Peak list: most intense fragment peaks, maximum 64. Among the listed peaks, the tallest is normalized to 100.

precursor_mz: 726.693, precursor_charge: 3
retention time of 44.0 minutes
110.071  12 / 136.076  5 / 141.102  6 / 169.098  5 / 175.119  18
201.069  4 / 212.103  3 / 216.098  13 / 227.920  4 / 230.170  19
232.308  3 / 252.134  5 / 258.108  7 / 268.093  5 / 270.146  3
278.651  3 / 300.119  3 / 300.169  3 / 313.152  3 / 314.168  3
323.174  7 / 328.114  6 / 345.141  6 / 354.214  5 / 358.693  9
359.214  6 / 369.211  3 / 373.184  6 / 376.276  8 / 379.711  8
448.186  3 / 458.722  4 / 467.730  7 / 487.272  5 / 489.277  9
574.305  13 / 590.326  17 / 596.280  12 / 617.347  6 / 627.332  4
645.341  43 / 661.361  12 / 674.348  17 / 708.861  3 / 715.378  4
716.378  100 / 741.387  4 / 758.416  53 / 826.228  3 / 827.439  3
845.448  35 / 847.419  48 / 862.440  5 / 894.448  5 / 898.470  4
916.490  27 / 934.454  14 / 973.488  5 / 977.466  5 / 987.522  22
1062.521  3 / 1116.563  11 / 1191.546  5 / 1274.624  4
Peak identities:
y1 +R 175.119
y4 +VQS 489.277
y5 +T 590.326
y6 +A 661.361
y7 +P 758.416
y7++ 379.711
y8 +S 845.448
y9 +A 916.490
y10 +A 987.522
y11 +E 1116.563
b1 +(+229.16)-E 359.214
b2 +Q 487.272
b3 +S 574.305
b4 +A 645.341
b5 +A 716.378
b6 +M 847.419
b7 +S 934.454
b9 +QE 1191.546
y3-NH3 373.184
y7-NH3 741.387
y8-H2O 827.439
y9-H2O 898.470
b4-H2O 627.332
a4 617.347
internal-PA-CO 141.102
internal-PA 169.098
internal-QS 216.098
internal-PAT-H2O 252.134
internal-QE 258.108
internal-PAT 270.146
internal-SQE 345.141
internal-PATV 369.211
intact tag 230.170
Peptide call: (+229.16)-EQSAAMSQEAASPATVQSR (99%)
Chemical formula: C85[13C]4H149N26[15N]O34S
Intensity explained: 76%
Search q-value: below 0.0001
From protein: Keratin, type I cytoskeletal 23 (KRT23, Q9C075)
Position in protein: 265-283
Protein's organism: Homo sapiens
Neutral mass: 2177.057 Da
Order not shown by the fragments: V16-S18

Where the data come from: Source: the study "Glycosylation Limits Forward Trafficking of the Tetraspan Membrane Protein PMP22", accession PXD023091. The sample was sourced from Homo sapiens. The study asks how N-glycosylation and ER quality control factors limit plasma membrane trafficking of PMP22 and its Charcot-Marie-Tooth disease variants. Myc-tagged wild type, glycosylation-deficient N41Q and unstable L16P PMP22 were expressed in HEK293 cells and co-immunoprecipitated with anti-myc beads; interacting proteins were quantified by TMT 6-plex against mock (untagged) controls. Peptides were produced with trypsin as the protease. Fragmentation technique: HCD.